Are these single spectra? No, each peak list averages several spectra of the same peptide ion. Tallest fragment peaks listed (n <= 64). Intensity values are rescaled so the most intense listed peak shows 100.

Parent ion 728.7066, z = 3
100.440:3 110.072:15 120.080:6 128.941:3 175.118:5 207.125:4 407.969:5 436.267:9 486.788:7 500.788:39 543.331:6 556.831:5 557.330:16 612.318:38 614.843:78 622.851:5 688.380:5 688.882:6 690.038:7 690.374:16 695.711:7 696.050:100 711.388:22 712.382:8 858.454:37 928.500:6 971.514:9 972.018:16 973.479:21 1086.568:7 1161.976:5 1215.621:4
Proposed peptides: {"(+144.10)-S(+79.97)GK(+144.10)LSQELDFVSHNVR": 0.90, "(+144.10)-SGK(+144.10)LS(+79.97)QELDFVSHNVR": 0.10}
Modified residues: an iTRAQ 4-plex tag on the N-terminus, phosphorylation on S1 and an iTRAQ 4-plex tag on K3 | Elemental formula: C86[13C]6H151N26[15N]2O31P | Share of listed intensity explained: 81% | Backbone bonds with an ion: 7 of 15 | From protein: Nucleobindin-1 (Nucb1, Q02819) | Location: 81-96 | Order not fixed by the main ion series: S1-Q6, S12-V15
Peak annotations under the best match: y1 (175.118) | y5 (612.318) | y6 (711.388) | y7 (858.454) | y8 (973.479) | y9 (1086.568) | y10 (1215.621) | y15-NH3++ (928.500) | b6-H3PO4++ (436.267) | b7-H3PO4++ (500.788) | b8-H3PO4++ (557.330) | b9-H3PO4++ (614.843) | b10-H3PO4++ (688.380) | precursor-H3PO4+++ (696.050) | imm(H) (110.072) | imm(F) (120.080) | b10-H3PO4++ isotope (688.882) | y6 isotope (712.382)

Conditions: The origin of the sample is Mus musculus. Note that fragmentation was by HCD.